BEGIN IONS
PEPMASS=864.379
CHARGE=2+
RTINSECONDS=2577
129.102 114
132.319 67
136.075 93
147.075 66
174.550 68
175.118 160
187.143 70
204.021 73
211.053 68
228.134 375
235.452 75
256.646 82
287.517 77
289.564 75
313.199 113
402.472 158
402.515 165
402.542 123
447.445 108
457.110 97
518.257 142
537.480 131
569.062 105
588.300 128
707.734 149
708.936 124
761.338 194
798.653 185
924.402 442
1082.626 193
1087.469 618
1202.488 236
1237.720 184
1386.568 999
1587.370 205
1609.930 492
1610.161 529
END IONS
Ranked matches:
1. LNNPSDYYNEDVER	almost certain
Modifications: none; Formula: C73H106N20O29; Calculated mass: 1726.7435 Da; Intensity explained: 45%; Precursor neutral mass: 1726.743 Da; Residues the ladder does not order: L1-N2, P4-S5, N9-E10, D11-E13
Ion assignments: immonium Y 136.08, y1 175.12, b2 228.13, y4 518.26, y6 761.34, y7 924.40, y8 1087.47, y9 1202.49, y11 1386.57

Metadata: The sample comes from Schistosoma mansoni. Conditions of this sample: material: esophageal fragment of adult worm; time: adult, 45 days after mouse infection. The proteins underwent trypsin digestion. The spectra were recorded on Q Exactive HF.